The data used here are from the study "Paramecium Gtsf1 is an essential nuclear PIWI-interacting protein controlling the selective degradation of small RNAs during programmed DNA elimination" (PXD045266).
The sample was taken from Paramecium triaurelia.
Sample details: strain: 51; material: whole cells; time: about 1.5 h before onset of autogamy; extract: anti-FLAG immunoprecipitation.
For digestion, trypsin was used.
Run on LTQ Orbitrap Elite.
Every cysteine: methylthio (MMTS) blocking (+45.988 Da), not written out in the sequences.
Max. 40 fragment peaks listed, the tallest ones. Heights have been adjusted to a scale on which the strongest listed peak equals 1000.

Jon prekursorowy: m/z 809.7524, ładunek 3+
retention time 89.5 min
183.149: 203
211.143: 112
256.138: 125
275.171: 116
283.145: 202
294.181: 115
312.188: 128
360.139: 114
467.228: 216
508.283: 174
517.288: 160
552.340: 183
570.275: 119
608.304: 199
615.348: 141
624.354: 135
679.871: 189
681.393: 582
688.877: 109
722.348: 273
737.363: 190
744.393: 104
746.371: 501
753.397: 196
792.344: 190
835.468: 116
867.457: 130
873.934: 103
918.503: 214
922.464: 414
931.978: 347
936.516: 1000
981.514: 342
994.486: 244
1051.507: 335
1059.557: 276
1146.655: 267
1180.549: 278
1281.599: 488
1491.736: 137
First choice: KPAAAIEPGTPITEELSNGFEQK, secure
Elemental formula: C107H171N27O37
Calculated mass: 2426.2329 Da
Error: +1.0 ppm
Backbone bonds with an ion: 11 of 22
Neutral mass: 2426.235 Da
Stretches of unproven order: K1-E7, P8-G9, L16-S17, G19-E21, Q22-K23
Fragment annotation:
183.149: 203 = internal PI-28
211.143: 112 = internal PI
256.138: 125 = ?
275.171: 116 = y2
283.145: 202 = ?
294.181: 115 = ?
312.188: 128 = ?
360.139: 114 = internal TEE
467.228: 216 = ?
508.283: 174 = b11-18^2+
517.288: 160 = b11^2+
552.340: 183 = ?
570.275: 119 = internal PITEE
608.304: 199 = y5
615.348: 141 = b13-18^2+
624.354: 135 = b13^2+
679.871: 189 = b14-18^2+
681.393: 582 = b7
688.877: 109 = b14^2+
722.348: 273 = y6
737.363: 190 = y13-18^2+
744.393: 104 = b15-18^2+
746.371: 501 = y13^2+
753.397: 196 = b15^2+
792.344: 190 = ?
835.468: 116 = b9
867.457: 130 = ?
873.934: 103 = y16^2+
918.503: 214 = b10-18
922.464: 414 = y8
931.978: 347 = ?
936.516: 1000 = b10
981.514: 342 = ?
994.486: 244 = ?
1051.507: 335 = y9
1059.557: 276 = ?
1146.655: 267 = b12
1180.549: 278 = y10
1281.599: 488 = y11
1491.736: 137 = y13